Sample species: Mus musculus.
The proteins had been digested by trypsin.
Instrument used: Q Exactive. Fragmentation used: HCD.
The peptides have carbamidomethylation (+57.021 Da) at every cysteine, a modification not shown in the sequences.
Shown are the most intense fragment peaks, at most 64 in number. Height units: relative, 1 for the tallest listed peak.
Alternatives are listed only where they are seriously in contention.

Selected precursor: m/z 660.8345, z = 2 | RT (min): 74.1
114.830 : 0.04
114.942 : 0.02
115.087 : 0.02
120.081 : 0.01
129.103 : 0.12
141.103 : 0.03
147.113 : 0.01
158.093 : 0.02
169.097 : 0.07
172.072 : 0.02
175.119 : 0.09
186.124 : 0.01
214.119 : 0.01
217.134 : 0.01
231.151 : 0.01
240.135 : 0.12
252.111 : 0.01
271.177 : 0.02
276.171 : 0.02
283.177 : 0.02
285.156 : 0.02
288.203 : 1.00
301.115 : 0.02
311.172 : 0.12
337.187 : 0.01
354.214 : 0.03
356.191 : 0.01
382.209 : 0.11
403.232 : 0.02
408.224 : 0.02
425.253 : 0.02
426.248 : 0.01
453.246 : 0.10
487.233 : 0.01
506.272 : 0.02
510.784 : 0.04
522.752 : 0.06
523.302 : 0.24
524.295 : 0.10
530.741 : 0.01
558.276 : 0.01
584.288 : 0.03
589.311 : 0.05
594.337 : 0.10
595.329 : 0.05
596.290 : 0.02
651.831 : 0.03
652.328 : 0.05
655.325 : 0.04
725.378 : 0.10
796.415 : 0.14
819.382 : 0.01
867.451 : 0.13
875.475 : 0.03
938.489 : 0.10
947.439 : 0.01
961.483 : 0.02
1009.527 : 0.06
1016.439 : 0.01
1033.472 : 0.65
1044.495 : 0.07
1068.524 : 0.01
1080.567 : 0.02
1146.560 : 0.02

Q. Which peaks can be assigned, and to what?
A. immonium F 120.08, y1-NH3 158.09, b2 172.07, y1 175.12, y2-NH3 271.18, y2 288.20, b3 301.12, y3 403.23, y8 2+ 510.78, precursor-H2O 2+ 651.83, precursor-NH3 2+ 652.33, b7 819.38, y7-NH3 875.48, b9-NH3 1016.44, b9 1033.47, b10 1146.56

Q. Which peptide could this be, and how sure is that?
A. GNEQSFRVDLR - 95%
Probable second peptide in the scan: AAPAAAAAMAPPGPR, 2+, precursor 660.35. Ions: b3 240.14, b4 311.17, b5 382.21, y4 426.25, b6 453.25, y5 523.30, y6 594.34, y7 725.38, y8 796.42, y9 867.45, y10 938.49, y11 1009.53, y12 1080.57